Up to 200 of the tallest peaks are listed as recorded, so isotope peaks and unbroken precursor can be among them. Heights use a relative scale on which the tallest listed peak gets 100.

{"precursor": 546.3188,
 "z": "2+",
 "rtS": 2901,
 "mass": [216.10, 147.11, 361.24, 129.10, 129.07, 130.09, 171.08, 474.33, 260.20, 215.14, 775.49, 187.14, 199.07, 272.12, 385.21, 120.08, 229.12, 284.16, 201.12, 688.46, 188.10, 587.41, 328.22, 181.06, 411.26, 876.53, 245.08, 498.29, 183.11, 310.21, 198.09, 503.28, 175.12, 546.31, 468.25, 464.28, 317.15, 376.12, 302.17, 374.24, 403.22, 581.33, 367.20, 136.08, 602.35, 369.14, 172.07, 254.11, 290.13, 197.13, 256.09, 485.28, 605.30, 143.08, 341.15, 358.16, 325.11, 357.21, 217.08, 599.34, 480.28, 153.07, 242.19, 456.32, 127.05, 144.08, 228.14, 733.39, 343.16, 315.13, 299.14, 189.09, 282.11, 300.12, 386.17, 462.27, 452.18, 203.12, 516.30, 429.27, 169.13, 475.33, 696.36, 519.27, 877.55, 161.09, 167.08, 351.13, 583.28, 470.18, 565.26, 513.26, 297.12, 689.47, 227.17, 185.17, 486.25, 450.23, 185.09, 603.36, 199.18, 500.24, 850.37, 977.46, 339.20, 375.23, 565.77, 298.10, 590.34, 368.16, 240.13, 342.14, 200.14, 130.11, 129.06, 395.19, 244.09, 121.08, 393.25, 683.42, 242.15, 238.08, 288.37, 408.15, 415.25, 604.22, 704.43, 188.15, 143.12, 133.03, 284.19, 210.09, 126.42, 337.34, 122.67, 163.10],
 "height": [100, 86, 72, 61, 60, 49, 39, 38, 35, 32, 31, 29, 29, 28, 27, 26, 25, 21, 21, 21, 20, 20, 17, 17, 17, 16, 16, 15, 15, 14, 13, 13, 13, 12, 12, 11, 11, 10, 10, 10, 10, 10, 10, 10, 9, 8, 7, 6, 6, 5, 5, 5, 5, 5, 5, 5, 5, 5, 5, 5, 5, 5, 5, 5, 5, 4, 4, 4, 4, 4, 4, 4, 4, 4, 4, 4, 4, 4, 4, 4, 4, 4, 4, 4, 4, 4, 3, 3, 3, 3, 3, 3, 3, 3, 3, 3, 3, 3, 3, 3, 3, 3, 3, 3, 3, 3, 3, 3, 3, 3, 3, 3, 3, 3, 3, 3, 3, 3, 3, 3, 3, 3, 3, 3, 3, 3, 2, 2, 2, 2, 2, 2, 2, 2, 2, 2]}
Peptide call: TNTSTIITIK [99%]
Elemental formula: C47H86N12O17
Explained intensity: 58%
Cleavages seen: 8 of 9
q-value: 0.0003
Protein match: Uncharacterized protein TP-0789 domain-containing protein (TDE_0468, Q73QH5)
Residues whose order the peaks leave open: T1-N2
Marked peaks:
ion	m/z
y1+	147.11
y2+	260.20
y3+	361.24
y4+	474.33
y5+	587.41
y6+	688.46
y7+	775.49
y8+	876.53
b2+	216.10
b3+	317.15
y1-H2O+	129.10
y1-NH3+	130.09
y2-H2O+	242.19
y4-H2O+	456.32
b2-H2O+	198.09
b2-NH3+	199.07
b3-H2O+	299.14
b3-NH3+	300.12
b4-H2O+	386.17
a2+	188.10
int TS-CO	161.09
int TS-H2O	171.08
int TI-CO	187.14
int TS	189.09
int TI-H2O	197.13
int II-CO	199.18
int TI	215.14
int II	227.17
int TST-H2O	272.12
int STI-H2O	284.16
int TST	290.13
int STI	302.17
int TII-H2O	310.21
int TII	328.22
int TSTI	403.22
int STII	415.25
int TIIT	429.27
y1-H2O+ M+1	130.11
int TI-CO M+1	188.15
y4+ M+1	475.33
y6+ M+1	689.47

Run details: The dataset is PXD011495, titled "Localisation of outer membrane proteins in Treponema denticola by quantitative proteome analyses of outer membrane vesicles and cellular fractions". The sample is from Treponema denticola ATCC 35405. Sample conditions: strain: ATCC 35405. Digestion was done with trypsin. Spectra were acquired on Q Exactive.